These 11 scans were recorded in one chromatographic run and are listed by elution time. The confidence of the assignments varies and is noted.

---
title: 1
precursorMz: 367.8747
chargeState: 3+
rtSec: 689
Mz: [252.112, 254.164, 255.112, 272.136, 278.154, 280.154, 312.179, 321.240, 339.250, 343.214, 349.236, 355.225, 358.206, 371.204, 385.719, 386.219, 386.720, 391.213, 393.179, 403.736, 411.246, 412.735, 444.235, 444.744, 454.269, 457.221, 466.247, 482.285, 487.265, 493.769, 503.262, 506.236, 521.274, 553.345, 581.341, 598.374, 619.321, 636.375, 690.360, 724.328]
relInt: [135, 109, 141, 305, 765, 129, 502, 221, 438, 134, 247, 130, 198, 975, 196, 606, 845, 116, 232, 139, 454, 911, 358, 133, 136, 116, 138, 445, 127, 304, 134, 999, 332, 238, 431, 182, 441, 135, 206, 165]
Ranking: no peptide assigned
Several fragments fit a peptide of similar m/z: RYADLAVHR (3+, m/z 367.54): 312.179: y2; 411.246: y3; 482.285: y4; 506.236: b4; 619.321: b5; 690.360: b6

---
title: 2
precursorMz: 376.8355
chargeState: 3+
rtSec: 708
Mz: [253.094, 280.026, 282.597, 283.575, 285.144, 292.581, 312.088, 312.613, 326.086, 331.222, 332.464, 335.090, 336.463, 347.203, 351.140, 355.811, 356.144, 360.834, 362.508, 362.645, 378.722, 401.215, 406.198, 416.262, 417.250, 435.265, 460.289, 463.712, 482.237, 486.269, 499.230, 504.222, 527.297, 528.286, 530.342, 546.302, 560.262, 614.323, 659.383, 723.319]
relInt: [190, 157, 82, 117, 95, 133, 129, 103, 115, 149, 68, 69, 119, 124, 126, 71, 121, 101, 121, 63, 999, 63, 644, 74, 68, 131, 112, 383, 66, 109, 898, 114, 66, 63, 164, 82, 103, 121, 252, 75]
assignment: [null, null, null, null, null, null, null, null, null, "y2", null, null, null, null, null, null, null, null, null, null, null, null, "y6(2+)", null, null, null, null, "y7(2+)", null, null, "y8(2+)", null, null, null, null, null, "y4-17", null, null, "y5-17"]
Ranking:
1. MADAYMDRR - 90%
Calculated monoisotopic mass: 1127.4852 Da | Explained intensity: 33% | Source protein: DNA 3'-5' helicase II (BHS09_27440, A0AAE6G3R7) | Organism: Myxococcus xanthus

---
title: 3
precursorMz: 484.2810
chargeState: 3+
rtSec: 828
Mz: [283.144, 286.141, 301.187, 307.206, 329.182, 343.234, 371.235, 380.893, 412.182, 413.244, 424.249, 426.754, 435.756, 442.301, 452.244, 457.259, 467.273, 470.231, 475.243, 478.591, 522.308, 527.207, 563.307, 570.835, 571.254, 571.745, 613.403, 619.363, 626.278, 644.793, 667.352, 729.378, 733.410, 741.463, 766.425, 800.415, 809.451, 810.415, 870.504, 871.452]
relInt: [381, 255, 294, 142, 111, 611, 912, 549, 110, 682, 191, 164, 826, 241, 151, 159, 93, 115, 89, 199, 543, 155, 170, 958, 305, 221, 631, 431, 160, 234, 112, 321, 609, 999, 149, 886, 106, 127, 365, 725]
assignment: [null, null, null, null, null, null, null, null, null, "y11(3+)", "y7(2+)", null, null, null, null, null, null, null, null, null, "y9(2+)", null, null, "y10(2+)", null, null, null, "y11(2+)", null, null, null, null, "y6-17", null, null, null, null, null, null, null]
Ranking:
1. AAAPPPVPPQRPPR - 90%
Calculated monoisotopic mass: 1449.8205 Da | Explained intensity: 24% | Source protein: Glycosyl transferase, group 1 (MXAN_2992, Q1D822) | Organism: Myxococcus xanthus

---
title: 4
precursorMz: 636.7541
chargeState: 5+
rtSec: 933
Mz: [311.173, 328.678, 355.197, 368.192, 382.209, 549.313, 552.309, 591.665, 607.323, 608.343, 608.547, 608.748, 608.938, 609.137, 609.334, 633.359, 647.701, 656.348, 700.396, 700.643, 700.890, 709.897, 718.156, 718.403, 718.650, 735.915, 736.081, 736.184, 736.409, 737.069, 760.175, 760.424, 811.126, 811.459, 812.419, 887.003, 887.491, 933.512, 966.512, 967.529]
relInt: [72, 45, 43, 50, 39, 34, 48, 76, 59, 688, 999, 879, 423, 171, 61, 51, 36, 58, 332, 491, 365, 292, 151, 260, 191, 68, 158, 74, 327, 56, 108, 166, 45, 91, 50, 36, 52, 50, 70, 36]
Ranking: no reliable match

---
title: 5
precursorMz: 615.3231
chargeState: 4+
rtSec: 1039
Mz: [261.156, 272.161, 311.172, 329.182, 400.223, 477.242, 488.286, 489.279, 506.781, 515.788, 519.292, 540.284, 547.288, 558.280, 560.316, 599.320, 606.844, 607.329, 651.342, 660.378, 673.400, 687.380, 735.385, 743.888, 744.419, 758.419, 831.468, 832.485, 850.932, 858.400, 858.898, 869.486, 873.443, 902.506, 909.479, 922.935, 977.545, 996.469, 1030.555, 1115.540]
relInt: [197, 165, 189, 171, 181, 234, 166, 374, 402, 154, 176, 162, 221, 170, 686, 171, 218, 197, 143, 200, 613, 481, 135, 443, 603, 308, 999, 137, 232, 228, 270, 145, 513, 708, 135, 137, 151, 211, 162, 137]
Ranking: unknown

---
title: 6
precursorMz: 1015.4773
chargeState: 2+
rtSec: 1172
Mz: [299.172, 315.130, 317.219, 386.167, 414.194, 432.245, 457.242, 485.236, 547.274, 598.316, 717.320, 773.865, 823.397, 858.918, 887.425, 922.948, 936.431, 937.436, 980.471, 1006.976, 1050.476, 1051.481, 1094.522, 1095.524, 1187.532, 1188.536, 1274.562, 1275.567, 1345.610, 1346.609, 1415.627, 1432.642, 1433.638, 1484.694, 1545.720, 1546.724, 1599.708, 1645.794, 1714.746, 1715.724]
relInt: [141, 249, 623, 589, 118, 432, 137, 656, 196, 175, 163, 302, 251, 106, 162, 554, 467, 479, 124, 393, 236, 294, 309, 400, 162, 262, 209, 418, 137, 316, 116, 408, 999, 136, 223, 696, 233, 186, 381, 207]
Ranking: unassigned

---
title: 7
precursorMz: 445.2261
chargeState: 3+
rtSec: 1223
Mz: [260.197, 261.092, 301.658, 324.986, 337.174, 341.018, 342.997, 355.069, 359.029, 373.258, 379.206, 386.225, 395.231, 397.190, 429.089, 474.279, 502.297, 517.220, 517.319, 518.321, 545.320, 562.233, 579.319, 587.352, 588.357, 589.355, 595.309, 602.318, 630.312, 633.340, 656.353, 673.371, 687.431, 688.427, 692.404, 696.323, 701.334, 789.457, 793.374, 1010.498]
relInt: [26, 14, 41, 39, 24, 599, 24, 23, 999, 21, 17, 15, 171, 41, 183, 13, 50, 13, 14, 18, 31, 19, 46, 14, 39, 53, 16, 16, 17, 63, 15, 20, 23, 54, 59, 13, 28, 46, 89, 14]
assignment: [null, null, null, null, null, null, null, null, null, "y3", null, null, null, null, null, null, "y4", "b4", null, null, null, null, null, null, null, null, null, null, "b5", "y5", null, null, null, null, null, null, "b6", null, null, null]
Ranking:
1. MDRNLAMEVVR - 70%

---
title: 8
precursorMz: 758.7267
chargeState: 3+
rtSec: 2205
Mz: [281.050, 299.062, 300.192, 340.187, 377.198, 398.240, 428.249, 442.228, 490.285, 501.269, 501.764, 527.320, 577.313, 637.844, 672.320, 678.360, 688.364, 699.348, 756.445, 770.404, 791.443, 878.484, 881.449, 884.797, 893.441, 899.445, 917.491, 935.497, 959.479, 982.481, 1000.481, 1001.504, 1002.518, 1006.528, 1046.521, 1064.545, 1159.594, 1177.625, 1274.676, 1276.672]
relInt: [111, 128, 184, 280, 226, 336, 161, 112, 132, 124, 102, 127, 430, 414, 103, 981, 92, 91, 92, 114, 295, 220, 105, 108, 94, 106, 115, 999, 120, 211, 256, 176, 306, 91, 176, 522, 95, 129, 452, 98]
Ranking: unidentified

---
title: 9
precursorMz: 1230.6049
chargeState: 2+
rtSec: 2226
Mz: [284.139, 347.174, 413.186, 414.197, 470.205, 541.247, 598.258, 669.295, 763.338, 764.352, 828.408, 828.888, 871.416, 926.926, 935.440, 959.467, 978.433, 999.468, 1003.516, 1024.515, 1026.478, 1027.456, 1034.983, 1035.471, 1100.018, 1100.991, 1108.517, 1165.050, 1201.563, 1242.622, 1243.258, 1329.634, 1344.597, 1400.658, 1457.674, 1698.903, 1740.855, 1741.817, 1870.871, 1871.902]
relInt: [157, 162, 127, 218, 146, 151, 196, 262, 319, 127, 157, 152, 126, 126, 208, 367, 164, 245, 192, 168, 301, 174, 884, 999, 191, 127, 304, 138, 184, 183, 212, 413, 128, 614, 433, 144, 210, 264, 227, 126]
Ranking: unidentified

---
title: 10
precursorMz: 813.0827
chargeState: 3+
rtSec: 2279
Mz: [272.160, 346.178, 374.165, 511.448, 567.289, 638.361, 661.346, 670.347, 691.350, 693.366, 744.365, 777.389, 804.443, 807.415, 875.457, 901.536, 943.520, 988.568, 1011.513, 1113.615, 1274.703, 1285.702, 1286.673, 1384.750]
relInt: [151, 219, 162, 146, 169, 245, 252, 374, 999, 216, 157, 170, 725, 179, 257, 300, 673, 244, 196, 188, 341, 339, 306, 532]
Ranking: unknown

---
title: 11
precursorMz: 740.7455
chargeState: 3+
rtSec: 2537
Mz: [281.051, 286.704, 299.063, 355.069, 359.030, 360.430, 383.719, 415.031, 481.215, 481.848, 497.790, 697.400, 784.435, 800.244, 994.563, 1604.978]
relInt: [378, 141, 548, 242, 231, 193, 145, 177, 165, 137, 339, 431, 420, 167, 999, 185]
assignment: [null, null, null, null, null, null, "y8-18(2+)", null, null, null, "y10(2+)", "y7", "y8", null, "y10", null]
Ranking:
1. SLSLQELEAALAPLSPSPAAVR - 60%

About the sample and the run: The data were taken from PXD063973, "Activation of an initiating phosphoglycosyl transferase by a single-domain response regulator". Origin (species): Myxococcus xanthus DK 1622. The sample: strain: DK1622 background; material: cells. Digestion: trypsin. Mass spectrometer: Orbitrap Exploris 480. Fragmentation method: HCD.